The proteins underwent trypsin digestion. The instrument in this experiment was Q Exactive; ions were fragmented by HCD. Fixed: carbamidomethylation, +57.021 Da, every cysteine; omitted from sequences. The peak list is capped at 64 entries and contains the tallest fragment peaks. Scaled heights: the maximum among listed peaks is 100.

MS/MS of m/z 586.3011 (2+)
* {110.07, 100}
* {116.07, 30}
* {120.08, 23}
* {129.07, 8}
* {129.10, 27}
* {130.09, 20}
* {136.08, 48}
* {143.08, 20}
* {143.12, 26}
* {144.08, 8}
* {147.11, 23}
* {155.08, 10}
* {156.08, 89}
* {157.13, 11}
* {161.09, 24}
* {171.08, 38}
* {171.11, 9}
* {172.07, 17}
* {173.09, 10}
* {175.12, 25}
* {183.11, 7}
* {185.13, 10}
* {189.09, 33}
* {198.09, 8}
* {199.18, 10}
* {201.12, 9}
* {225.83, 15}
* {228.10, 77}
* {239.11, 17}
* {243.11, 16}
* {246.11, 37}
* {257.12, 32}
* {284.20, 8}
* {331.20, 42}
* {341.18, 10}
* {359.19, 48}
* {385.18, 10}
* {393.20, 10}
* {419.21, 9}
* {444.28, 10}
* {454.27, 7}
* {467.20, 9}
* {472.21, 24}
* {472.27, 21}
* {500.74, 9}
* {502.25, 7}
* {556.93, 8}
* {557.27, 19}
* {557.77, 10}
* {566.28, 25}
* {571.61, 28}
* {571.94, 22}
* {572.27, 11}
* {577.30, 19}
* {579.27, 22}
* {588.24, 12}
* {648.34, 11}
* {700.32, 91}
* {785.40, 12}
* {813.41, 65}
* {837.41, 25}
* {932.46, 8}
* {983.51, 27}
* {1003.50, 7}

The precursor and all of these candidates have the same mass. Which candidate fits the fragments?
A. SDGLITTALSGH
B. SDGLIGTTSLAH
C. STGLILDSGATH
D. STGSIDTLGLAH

C, STGLILDSGATH. Compare the matched b and y ions: 1 for A, 1 for B, 11 for C and 4 for D.

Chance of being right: 99%
Identified fragments: 156.08 -> y1, 257.12 -> y2, 385.18 -> y4, 472.21 -> y5, 700.32 -> y7, 813.41 -> y8, 983.51 -> y10, 189.09 -> b2, 246.11 -> b3, 359.19 -> b4, 472.27 -> b5, 239.11 -> y2-H2O, 171.08 -> b2-H2O, 228.10 -> b3-H2O, 341.18 -> b4-H2O, 454.27 -> b5-H2O, 161.09 -> a2, 331.20 -> a4, 444.28 -> a5, 577.30 -> precursor-H2O^2+, 129.07 -> internal GA, 143.12 -> internal GL-CO, 155.08 -> internal AT-H2O, 171.11 -> internal GL, 173.09 -> internal AT, 284.20 -> internal GLI, 110.07 -> Imm-H